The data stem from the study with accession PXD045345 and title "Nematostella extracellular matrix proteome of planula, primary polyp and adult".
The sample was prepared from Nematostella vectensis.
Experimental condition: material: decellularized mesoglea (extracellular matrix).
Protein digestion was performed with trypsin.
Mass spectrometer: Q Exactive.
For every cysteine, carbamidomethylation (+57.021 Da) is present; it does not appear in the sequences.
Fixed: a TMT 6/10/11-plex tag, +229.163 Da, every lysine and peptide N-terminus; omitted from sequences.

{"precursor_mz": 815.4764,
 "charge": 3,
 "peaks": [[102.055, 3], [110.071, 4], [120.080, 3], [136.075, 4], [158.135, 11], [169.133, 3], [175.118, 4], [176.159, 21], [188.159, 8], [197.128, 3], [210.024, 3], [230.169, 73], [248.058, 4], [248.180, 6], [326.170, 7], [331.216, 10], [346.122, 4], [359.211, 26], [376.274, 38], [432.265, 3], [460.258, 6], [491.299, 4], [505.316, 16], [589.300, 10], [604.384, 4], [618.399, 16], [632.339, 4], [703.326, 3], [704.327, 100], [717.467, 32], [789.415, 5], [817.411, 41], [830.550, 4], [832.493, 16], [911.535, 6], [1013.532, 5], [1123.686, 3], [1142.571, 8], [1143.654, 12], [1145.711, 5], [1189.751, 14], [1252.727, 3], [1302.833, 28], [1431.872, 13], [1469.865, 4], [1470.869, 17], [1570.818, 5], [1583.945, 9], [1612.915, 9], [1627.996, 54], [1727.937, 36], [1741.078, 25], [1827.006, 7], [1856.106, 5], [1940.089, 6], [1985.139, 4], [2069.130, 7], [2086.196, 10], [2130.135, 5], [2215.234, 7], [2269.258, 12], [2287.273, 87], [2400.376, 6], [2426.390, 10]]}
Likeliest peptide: ETEDIPVELKDVLEK, 99%
PTMs: only the fixed ones
Calculated mass: 2443.4030 Da
Bonds covered: 13 of 14
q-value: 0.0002
Protein's organism: Nematostella vectensis
Order not fixed by the main ion series: P6-V7
Identified fragments: y1 376.274 | y2 505.316 | y3 618.399 | y4 717.467 | y5 832.493 | y6 1189.751 | y7 1302.833 | y8 1431.872 | y10 1627.996 | y11 1741.078 | y12 1856.106 | y13 1985.139 | y14 2086.196 | b1 359.211 | b2 460.258 | b3 589.300 | b4 704.327 | b5 817.411 | b7 1013.532 | b8 1142.571 | b10 1612.915 | b11 1727.937 | b12 1827.006 | b13 1940.089 | b14 2069.130 | a1 331.216 | a2 432.265 | a5 789.415 | internal PV-28 169.133 | internal PV 197.128 | internal DIP 326.170 | internal TED 346.122 | internal PVELKD 911.535 | immonium E 102.055 | tag ion 230.169